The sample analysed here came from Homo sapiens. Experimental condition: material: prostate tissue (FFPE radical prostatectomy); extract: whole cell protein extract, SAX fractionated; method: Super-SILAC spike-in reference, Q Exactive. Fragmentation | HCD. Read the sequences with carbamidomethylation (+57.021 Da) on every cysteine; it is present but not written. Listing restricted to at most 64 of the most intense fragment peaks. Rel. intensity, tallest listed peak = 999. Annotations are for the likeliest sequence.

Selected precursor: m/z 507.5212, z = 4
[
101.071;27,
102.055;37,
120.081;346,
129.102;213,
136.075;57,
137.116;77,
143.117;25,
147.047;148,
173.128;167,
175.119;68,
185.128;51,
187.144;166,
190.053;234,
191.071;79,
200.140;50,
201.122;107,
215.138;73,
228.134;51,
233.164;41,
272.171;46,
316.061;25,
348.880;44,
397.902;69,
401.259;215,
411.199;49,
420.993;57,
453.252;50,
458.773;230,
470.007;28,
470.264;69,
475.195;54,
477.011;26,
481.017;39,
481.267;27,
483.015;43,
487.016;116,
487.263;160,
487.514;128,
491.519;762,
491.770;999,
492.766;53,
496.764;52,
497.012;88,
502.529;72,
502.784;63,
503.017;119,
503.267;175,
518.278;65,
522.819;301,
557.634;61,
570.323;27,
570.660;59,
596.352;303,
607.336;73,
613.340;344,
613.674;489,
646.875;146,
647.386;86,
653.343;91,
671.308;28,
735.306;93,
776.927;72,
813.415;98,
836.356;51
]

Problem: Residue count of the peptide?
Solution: Residues: 15.

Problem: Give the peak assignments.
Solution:
* 175.12 = y1+ +R
* 272.17 = y2+ +P
* 401.26 = y6++
* 458.77 = y7++ +D
* 522.82 = y8++ +K
* 348.88 = y8+++
* 596.35 = y9++ +F
* 397.90 = y9+++
* 646.88 = y10++ +T
* 776.93 = y12++ +PY
* 570.32 = y13+++ +R
* 613.34 = y14+++ +E
* 190.05 = b1+ +(+42.01)-M(+15.99)
* 475.20 = b3+ +ER
* 735.31 = b5+ +PY
* 836.36 = b6+ +T
* 411.20 = b3-CH4SO+
* 671.31 = b5-CH4SO+
* 491.52 = p-CH4SO++++
* 503.02 = p-H2O++++
* 503.27 = p-NH3++++
* 102.06 = imm. E
* 120.08 = imm. F
* 136.08 = imm. Y
* 491.77 = p-CH4SO++++ isotope
* 613.67 = y14+++ isotope

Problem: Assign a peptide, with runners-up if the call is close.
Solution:
#1 (+42.01)-M(+15.99)ERPYTFKDFLLRPR, probability 99%

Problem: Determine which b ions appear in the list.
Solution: b1, b3, b5 and b6.